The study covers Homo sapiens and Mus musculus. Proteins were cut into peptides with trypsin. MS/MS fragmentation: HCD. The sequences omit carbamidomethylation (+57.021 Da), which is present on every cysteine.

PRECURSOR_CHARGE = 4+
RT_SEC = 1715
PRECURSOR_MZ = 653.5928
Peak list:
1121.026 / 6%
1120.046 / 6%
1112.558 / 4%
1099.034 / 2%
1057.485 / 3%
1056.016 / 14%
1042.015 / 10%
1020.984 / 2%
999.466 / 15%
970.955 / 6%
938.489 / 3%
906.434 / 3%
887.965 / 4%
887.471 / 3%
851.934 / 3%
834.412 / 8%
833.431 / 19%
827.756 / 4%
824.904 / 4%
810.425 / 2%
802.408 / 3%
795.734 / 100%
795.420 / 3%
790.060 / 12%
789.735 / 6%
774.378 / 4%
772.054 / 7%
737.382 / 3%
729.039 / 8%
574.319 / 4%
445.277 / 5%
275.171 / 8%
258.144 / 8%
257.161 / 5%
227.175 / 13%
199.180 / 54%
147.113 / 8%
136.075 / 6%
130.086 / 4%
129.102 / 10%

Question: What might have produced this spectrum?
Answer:
- LIAEGTAPRRPQPEEGATYEGIQK 0.99

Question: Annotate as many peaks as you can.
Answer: 129.10 (y1-H2O), 130.09 (y1-NH3), 136.08 (imm(Y)), 147.11 (y1), 199.18 (a2), 227.18 (b2), 257.16 (y2-H2O), 258.14 (y2-NH3), 275.17 (y2), 445.28 (y4), 574.32 (y5), 729.04 (y20^3), 737.38 (y6), 772.05 (y21^3), 795.73 (y22^3), 833.43 (y23^3), 887.47 (b17^2), 887.97 (b17^2 isotope), 1112.56 (b21^2)